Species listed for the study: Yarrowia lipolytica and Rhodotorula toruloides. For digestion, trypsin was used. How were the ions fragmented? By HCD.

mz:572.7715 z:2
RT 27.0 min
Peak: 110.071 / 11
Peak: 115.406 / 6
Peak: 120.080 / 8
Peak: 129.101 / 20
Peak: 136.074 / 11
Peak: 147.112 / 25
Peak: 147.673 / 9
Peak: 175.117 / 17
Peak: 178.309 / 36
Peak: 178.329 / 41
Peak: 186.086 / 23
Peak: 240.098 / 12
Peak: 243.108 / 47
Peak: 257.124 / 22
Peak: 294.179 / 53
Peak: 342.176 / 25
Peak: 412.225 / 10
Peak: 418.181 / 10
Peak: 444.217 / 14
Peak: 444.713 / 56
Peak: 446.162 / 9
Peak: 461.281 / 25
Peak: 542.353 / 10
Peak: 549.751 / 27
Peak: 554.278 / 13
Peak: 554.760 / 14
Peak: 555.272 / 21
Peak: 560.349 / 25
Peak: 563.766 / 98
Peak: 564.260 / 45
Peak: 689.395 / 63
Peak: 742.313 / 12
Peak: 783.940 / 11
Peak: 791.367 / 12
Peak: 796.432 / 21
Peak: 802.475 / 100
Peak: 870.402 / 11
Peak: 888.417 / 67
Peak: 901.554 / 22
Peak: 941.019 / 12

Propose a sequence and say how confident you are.
QGAPSYEGAHK
Assignment confidence: very high

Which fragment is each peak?
563.766 [prec-H2O++] | 888.417 [y_8] | 444.713 [y_8++] | 564.260 [prec-NH3++] | 147.112 [y_1] | 186.086 [b_2] | 257.124 [b_3] | 129.101 [y_1-H2O] | 240.098 [b_3-NH3] | 791.367 [y_7] | 870.402 [y_8-H2O] | 136.074 [imm Y] | 110.071 [imm H] | 412.225 [y_4]

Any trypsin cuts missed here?
None present.

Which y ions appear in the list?
y1, y4, y7 and y8.

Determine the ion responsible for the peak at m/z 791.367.
What appears at m/z 791.367 is y_7, namely the last 7 residues (SYEGAHK), charge 1+.